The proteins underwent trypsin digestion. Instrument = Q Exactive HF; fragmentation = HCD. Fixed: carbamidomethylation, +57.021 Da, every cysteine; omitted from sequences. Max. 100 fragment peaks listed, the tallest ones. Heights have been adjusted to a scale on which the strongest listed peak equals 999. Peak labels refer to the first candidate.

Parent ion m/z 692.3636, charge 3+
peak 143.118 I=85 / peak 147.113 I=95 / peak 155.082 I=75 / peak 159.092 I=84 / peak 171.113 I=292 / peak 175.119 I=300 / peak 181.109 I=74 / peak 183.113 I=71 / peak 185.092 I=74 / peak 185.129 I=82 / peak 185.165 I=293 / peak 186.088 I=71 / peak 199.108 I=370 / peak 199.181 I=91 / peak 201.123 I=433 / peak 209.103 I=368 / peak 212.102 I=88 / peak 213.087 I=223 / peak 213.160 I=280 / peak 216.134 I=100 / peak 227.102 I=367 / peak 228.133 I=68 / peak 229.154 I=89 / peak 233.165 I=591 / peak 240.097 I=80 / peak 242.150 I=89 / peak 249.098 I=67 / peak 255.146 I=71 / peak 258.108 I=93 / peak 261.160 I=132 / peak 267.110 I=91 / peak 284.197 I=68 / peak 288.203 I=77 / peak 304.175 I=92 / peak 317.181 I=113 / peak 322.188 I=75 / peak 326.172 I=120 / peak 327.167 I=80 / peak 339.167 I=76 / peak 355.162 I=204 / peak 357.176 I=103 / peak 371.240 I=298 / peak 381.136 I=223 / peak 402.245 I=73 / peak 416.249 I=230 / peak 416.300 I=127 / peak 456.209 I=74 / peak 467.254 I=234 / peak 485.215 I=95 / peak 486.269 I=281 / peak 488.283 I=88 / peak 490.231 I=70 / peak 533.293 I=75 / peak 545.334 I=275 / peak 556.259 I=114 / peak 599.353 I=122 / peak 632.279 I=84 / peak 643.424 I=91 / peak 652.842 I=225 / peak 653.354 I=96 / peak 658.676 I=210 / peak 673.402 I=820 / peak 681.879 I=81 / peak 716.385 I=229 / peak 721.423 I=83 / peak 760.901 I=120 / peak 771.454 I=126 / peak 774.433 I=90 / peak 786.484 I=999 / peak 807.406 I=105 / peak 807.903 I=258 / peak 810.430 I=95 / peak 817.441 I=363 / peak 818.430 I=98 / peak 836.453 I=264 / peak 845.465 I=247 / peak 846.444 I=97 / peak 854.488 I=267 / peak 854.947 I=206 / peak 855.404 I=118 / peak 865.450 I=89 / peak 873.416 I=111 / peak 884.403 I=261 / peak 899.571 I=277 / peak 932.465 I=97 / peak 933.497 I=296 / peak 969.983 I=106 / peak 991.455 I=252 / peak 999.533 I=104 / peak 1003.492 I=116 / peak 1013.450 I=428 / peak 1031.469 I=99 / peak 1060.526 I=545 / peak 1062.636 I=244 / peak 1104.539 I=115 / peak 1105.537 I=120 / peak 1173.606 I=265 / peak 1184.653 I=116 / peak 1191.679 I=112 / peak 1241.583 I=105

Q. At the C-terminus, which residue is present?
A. That is lysine (K).

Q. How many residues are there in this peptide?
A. It contains 17 residues.

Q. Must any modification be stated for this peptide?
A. No modification to report.

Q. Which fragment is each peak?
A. 147.113 y1, 416.300 y3, 545.334 y4, 673.402 y5, 786.484 y6, 899.571 y7, 1062.636 y8, 1191.679 y9, 760.901 y12^2, 810.430 y13^2, 658.676 y16^3, 199.108 b2, 456.209 b4, 884.403 b8, 1013.450 b9, 716.385 y11-18^2, 865.450 y14-18^2, 171.113 a2, 339.167 EQV-18 internal, 355.162 PEQ internal, 357.176 EQV internal

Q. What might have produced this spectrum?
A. TPEQVAEEEYLLQELRK 99%